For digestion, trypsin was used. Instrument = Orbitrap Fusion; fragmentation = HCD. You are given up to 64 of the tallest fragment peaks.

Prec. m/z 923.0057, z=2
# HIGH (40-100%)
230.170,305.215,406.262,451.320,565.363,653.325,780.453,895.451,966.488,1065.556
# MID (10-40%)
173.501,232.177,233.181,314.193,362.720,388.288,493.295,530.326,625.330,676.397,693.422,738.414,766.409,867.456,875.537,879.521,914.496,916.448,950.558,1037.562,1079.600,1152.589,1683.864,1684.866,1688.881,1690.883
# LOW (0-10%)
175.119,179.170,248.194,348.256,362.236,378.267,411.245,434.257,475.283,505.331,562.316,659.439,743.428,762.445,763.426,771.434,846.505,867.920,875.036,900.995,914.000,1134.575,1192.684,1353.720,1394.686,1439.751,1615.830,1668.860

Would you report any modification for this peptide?
Yes. What should be reported: a TMTpro tag on the N-terminus, carbamidomethylation on C3 and a TMTpro tag on K11.

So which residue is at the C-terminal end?
Lysine, written K.

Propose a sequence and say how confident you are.
(tmtpro)-TSC(cam)IEAVSQNK(tmtpro) (confidence 99%)

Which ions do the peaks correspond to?
780.453 y4, 966.488 b6, 895.451 b5, 1065.556 b7, 451.320 y1, 305.215 whole tag, 406.262 b1, 653.325 b3, 565.363 y2, 879.521 y5, 766.409 b4, 950.558 y6, 693.422 y3, 493.295 b2, 625.330 a3, 914.496 prec-NH3++, 738.414 a4, 1079.600 y7, 1152.589 b8, 1037.562 a7, 676.397 y3-NH3, 867.456 a5, 763.426 y4-NH3, 1192.684 y8, 1439.751 y10, 475.283 b2-H2O, 378.267 a1, 1134.575 b8-H2O, 1394.686 b10, 762.445 y4-H2O, 914.000 prec-H2O++